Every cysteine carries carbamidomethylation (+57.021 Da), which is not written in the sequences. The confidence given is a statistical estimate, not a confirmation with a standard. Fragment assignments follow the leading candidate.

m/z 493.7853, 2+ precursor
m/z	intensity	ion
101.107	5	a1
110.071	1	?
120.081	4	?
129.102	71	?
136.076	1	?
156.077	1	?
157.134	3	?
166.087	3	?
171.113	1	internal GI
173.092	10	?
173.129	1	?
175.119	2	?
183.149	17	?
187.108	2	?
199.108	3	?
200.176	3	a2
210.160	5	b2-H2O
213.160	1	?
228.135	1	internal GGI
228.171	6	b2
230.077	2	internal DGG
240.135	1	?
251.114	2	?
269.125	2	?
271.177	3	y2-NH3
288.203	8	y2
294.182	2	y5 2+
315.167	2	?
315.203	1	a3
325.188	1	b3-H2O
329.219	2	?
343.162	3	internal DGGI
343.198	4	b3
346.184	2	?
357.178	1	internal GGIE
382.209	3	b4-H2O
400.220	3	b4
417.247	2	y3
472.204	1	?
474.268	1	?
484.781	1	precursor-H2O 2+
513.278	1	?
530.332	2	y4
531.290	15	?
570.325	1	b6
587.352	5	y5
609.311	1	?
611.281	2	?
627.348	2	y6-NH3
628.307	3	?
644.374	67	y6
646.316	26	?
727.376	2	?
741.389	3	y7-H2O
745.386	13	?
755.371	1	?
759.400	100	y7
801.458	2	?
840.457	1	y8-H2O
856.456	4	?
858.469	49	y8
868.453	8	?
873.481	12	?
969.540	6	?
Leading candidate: KVDGGIERL (99%)
Mods: none; Formula: C42H75N13O14; Theoretical neutral mass: 985.5556 Da; Mass error: +0.4 ppm; Explained intensity: 55%; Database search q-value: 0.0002; Source protein: Very-long-chain 3-oxooacyl-coA reductase let-767 (let-767, Q09517); Protein's organism: Caenorhabditis elegans; Neutral mass: 985.556 Da; Residues the ladder does not order: R8-L9

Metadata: The sample is from Caenorhabditis elegans. Peptides were produced with chymotrypsin as the protease.